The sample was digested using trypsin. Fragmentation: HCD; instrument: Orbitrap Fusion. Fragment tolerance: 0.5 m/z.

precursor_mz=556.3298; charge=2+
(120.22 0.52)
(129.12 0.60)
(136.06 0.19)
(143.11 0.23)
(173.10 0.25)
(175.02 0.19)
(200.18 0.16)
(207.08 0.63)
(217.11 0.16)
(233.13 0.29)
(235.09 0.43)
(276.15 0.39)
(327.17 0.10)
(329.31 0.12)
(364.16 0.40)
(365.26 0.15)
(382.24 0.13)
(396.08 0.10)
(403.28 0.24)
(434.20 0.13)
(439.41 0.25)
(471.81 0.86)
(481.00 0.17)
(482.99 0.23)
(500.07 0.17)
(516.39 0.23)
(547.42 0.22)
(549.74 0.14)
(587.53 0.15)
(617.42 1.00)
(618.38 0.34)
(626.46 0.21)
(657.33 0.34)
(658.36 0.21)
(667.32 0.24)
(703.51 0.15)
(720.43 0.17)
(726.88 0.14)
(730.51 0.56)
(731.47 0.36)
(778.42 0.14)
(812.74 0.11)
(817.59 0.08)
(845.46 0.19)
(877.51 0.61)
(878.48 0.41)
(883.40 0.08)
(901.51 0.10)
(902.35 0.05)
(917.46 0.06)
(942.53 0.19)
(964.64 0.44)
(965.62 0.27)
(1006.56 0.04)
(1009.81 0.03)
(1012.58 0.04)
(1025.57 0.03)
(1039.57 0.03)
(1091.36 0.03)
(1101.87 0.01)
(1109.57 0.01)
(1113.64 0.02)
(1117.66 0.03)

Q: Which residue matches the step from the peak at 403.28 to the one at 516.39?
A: Measured gap 113.11 versus residue mass 113.08: a match to leucine or isoleucine (L/I).

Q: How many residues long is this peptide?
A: A total of 10 residues.

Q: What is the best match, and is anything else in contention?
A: FSFITLGAKK
Reliability: firm, 99%

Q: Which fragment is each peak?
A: y1-18 (129.12), a2 (207.08), b2-18 (217.11), b2 (235.09), y3-17 (329.31), b3-18 (364.16), b3 (382.24), y4 (403.28), y8^2 (439.41), y9^2 (482.99), y5 (516.39), prec-18^2 (547.42), y6 (617.42), y6+i (618.38), y7 (730.51), y8 (877.51), y8+i (878.48), y9 (964.64)

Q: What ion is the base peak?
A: The annotation at m/z 617.42 is y6, which stands for the last 6 residues (TLGAKK), charge 1+.

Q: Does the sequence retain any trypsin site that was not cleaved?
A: 1, namely after K9.

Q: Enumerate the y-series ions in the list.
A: y4, y5, y6, y7, y8 and y9.

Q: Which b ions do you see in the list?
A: b2 and b3.